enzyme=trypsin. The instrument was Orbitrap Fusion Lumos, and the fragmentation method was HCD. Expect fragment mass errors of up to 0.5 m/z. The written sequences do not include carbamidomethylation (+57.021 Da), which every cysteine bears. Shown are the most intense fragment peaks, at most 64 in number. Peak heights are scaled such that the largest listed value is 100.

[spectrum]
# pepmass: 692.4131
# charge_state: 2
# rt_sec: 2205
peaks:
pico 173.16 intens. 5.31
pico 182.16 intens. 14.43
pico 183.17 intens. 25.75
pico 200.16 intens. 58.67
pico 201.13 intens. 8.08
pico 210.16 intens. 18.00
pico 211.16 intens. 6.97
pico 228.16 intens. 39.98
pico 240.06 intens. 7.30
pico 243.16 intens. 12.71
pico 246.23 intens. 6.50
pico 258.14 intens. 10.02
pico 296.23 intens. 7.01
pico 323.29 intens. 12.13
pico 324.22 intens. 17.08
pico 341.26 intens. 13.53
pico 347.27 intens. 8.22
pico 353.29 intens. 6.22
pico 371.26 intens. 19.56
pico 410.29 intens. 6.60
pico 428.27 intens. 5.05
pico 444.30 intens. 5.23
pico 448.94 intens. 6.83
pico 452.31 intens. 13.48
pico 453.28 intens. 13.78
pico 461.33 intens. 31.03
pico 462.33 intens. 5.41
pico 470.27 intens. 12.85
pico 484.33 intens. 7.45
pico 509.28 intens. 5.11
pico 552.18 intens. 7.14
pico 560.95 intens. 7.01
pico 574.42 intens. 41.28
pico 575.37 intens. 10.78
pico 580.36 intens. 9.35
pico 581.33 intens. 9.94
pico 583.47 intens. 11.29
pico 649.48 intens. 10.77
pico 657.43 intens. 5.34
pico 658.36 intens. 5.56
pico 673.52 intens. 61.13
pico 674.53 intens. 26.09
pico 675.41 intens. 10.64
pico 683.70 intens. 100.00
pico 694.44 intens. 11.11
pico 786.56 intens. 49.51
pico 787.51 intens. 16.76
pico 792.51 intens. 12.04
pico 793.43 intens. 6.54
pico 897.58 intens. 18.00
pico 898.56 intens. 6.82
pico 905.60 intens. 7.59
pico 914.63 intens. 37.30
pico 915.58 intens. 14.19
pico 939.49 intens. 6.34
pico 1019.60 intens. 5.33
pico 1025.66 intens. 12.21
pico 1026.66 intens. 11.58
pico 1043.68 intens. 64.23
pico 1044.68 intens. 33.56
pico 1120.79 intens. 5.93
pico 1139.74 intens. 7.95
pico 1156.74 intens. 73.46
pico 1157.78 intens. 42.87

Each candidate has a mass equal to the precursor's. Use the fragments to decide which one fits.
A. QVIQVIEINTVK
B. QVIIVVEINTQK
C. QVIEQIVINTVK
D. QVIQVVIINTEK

Select C (QVIEQIVINTVK). The b and y ion matches total 9 for A, 4 for B, 12 for C and 5 for D.

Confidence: firm, 99%
Ions assigned:
a2: 200.16
b2-H2O: 210.16
b2: 228.16
y2: 246.23
b3-H2O: 323.29
b3-NH3: 324.22
b3: 341.26
y3: 347.27
y4-NH3: 444.30
y8-H2O²⁺: 448.94
b4-H2O: 452.31
b4-NH3: 453.28
y4: 461.33
y4 isotope: 462.33
b4: 470.27
y5: 574.42
y5 isotope: 575.37
b5-H2O: 580.36
b5-NH3: 581.33
y6: 673.52
y6 isotope: 674.53
prec-H2O²⁺: 683.70
b6-NH3: 694.44
y7: 786.56
y7 isotope: 787.51
b7-H2O: 792.51
y8-NH3: 897.58
y8-NH3 isotope: 898.56
b8-H2O: 905.60
y8: 914.63
y8 isotope: 915.58
b9-H2O: 1019.60
y9-H2O: 1025.66
y9: 1043.68
y9 isotope: 1044.68
b10-H2O: 1120.79
y10-NH3: 1139.74
y10: 1156.74
y10 isotope: 1157.78